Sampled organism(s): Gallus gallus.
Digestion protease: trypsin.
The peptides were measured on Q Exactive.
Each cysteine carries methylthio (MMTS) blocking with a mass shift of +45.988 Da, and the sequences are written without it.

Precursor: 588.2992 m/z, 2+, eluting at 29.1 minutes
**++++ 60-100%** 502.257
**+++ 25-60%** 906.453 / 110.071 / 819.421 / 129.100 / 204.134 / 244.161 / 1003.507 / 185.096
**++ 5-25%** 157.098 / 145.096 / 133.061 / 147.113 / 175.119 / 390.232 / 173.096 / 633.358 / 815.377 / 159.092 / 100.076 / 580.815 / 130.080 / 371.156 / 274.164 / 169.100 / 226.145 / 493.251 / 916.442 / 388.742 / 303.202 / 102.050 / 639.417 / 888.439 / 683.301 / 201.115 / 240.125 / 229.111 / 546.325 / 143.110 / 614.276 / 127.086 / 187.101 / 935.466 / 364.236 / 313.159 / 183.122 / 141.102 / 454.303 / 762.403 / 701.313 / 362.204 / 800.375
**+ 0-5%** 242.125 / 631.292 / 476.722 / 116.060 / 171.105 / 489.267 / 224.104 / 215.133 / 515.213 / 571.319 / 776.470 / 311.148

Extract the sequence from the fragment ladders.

Given a precursor m/z of 588.2992 and a charge of 2+, the neutral mass equals 1174.584 Da.

Reading from the C-terminal end, the y series starts at water plus a proton (19.018):
y1 147.113: +128.095 = K
y2 204.134: +57.021 = G
y3 303.202: +99.068 = V
y4 390.232: +87.030 = S
y 546.325: +156.093 = a gap that fits R, or G + V (order open)
y 633.358: +87.033 = S
y 762.403: +129.045 = E
y 819.421: +57.018 = G
y 906.453: +87.032 = S
y 1003.507: +97.054 = P
From: last y ion; to: whole peptide (MH+); difference: 172.08 = a gap that fits A + T (order open)

Reading, N- to C-terminus: <gap 172.08>PSGES<gap 156.093>SVGK (unresolved stretches are given as masses).

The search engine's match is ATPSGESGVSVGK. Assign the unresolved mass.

AT weighs 172.085, for the gap of 172.08.
GV weighs 156.090, for the gap of 156.093.
Peptide mass: 1174.583 Da (calculated).

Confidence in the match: 99%
Peaks accounted for:
mz,ion
147.11,y1+
204.13,y2+
303.20,y3+
390.23,y4+
546.33,y6+
633.36,y7+
762.40,y8+
819.42,y9+
906.45,y10+
1003.51,y11+
502.26,y11++
888.44,y10-H2O+
493.25,y11-H2O++
145.10,a2+
157.10,int. GV
371.16,int. PSGE
515.21,int. PSGESG